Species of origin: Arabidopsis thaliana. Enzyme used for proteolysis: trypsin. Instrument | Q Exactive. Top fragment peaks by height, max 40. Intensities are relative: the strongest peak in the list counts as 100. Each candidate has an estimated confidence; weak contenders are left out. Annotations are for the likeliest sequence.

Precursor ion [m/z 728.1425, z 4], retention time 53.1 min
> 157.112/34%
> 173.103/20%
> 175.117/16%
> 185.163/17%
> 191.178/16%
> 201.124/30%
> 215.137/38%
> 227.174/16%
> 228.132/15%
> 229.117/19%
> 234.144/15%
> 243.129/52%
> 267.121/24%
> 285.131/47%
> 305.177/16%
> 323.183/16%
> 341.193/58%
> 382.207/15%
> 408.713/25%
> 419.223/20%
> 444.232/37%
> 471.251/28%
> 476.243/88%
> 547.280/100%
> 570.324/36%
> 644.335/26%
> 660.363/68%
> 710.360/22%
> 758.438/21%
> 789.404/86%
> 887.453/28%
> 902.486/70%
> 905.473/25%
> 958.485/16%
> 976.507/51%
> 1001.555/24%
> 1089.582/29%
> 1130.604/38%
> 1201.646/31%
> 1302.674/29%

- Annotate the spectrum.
  234.144 -> y2; 305.177 -> y3; 419.223 -> y4; 476.243 -> y5; 547.280 -> y6; 660.363 -> y7; 789.404 -> y8; 902.486 -> y9; 1001.555 -> y10; 1130.604 -> y11; 1201.646 -> y12; 1302.674 -> y13; 228.132 -> b3; 471.251 -> b6; 570.324 -> b7; 905.473 -> b10; 976.507 -> b11; 1089.582 -> b12; 382.207 -> b5-18; 887.453 -> b10-18; 958.485 -> b11-18; 201.124 -> int EV-28; 215.137 -> int LT; 227.174 -> int IL; 229.117 -> int EV

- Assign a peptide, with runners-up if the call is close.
  1) VGATAAVYTAAILEYLTAEVLELAGNASK: confident, 99%

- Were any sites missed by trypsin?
  Zero missed sites.